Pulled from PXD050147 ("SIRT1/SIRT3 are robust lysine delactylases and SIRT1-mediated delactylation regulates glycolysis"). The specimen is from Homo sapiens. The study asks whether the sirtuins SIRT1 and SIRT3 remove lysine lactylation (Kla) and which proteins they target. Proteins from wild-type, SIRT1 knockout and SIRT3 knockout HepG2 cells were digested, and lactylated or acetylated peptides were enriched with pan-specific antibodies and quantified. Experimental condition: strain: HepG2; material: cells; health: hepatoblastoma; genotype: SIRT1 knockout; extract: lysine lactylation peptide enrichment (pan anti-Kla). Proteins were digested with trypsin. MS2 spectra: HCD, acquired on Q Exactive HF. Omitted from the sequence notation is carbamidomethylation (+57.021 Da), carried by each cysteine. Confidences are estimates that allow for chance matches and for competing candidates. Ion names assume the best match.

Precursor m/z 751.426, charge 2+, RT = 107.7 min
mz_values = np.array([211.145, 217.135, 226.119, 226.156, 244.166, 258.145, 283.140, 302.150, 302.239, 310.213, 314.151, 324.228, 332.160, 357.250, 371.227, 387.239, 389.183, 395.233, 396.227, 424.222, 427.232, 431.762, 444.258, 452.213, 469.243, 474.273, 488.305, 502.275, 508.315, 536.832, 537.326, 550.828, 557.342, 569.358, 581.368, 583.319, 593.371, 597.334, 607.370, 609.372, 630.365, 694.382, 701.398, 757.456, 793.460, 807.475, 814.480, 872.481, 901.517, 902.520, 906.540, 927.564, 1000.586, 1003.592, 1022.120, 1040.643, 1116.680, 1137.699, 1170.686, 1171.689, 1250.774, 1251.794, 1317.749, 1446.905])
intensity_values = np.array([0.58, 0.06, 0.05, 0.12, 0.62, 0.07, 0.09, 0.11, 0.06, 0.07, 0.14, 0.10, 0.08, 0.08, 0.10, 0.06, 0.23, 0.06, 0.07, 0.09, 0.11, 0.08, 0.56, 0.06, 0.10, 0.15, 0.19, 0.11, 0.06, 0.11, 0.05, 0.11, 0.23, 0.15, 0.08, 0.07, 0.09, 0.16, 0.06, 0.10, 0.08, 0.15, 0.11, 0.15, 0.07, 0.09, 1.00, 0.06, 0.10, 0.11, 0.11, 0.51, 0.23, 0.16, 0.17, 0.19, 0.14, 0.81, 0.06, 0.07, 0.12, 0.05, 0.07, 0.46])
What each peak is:
m/z 226.156: y2-H2O
m/z 244.166: y2
m/z 302.150: int PFG
m/z 314.151: b3-H2O
m/z 332.160: b3
m/z 357.250: y3
m/z 371.227: int VK(lac)A
m/z 389.183: b4
m/z 557.342: y9 2+
m/z 583.319: b6-H2O
m/z 630.365: y5
m/z 701.398: y6
m/z 872.481: b8
m/z 901.517: y7
m/z 902.520: y7 13C
m/z 1000.586: y8
m/z 1170.686: y10
m/z 1171.689: y10 13C
m/z 1317.749: y11
Potential peptides:
1. SPFGIVK(lac)ASWLPK | 75%
Precursor neutral mass: 1500.837 Da